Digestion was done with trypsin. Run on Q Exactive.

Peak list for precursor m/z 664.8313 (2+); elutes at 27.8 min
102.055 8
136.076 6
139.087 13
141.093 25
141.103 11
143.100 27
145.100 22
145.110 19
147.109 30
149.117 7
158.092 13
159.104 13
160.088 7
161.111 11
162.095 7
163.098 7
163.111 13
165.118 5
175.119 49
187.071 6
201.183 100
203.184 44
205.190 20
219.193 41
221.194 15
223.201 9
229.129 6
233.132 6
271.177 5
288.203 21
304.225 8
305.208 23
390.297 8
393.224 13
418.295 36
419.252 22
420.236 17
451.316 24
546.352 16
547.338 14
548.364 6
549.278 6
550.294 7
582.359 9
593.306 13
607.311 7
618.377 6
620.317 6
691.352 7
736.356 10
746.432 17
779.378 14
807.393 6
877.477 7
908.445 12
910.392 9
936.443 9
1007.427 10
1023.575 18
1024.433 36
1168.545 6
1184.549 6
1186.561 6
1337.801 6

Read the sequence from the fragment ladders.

The neutral mass is 1327.648 Da for the 2+ precursor at m/z 664.8313.

Start at 19.018 (water plus a proton) and follow the y series from the C-terminus:
y1 175.119: +156.101 = R
y3 393.224: +218.105 = a gap that could be A + F
y5 593.306: +200.082 = a gap that could be A + E
y(n) 779.378: +186.072 = a gap that could be W, or A + D, or E + G
Last y -> MH+ (whole peptide): 549.28 = a gap that could be M + N, after taking off the terminal +304.21

b series, N-terminal end first, starting from the mass of a proton (1.007):
b1 419.252: +418.245 = N with the terminal +304.21
b2 550.294: +131.042 = M
b3 607.311: +57.017 = G
b4 736.356: +129.045 = E
b5 807.393: +71.037 = A
b6 936.443: +129.050 = E
Spacing between the final b ion and MH+ minus water: 374.20 = a stretch of undetermined residues

These singly charged ions give only part of the sequence: (itraq8)-NMGEAE<gap 218.105>R.

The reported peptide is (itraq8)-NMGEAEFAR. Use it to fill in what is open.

218.105 Da is FA, whose residues add up to 218.106.
Peptide mass: 1327.650 Da (calculated).

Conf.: 0.99
Peak assignments: y1 +R 175.119 | y3 +FA 393.224 | y5 +AE 593.306 | y7 +GE 779.378 | y8 +M 910.392 | b1 +(itraq8)-N 419.252 | b2 +M 550.294 | b3 +G 607.311 | b4 +E 736.356 | b5 +A 807.393 | b6 +E 936.443 | y1-NH3 158.092 | y2-NH3 229.129 | a6 908.445 | imm. E 102.055